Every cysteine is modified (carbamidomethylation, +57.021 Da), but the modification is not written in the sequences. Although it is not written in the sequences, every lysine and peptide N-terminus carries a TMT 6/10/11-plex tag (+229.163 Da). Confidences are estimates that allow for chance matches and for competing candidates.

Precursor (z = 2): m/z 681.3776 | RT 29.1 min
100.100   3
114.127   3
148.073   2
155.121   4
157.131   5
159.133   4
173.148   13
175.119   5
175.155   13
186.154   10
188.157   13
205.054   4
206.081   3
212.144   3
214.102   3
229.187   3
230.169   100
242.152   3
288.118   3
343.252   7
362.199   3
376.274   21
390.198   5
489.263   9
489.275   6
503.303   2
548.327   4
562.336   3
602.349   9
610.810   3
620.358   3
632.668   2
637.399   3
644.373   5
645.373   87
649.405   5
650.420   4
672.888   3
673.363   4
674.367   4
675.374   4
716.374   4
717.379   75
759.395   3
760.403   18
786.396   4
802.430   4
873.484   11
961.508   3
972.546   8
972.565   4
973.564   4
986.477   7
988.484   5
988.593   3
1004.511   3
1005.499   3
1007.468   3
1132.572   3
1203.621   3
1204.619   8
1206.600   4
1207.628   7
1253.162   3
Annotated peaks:
376.274 → y1 +K
548.327 → y3 +GD
645.373 → y4 +P
760.403 → y5 +D
873.484 → y6 +L
972.565 → y7 +V
390.198 → b1 +C
489.275 → b2 +V
602.349 → b3 +L
717.379 → b4 +D
986.477 → b7 +PGD
362.199 → a1
230.169 → cleaved tag
973.564 → y7 iso1
Candidates, best first:
#1 CVLDPGDK (99%)
Molecular formula: C53[13C]8H102N12[15N]2O18S
Cleavages seen: 6 of 7
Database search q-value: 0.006
Protein match: histidinol-phosphate transaminase (HaLaN_00562, A0A699Y9J3)
Measured neutral mass: 1360.741 Da
Residues whose order the peaks leave open: G6-D7

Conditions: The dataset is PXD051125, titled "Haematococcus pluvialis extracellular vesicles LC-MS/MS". Conditions of this sample: organism: Haematococcus pluvialis; material: extracellular vesicles from culture medium; treatment: high light (350 µmol/m2/s) and sodium acetate (45 mM) stress; extract: exosome protein extraction kit, tryptic peptides; method: TMT labelling, HPLC fractionation, LC-MS/MS. The digest was prepared with trypsin.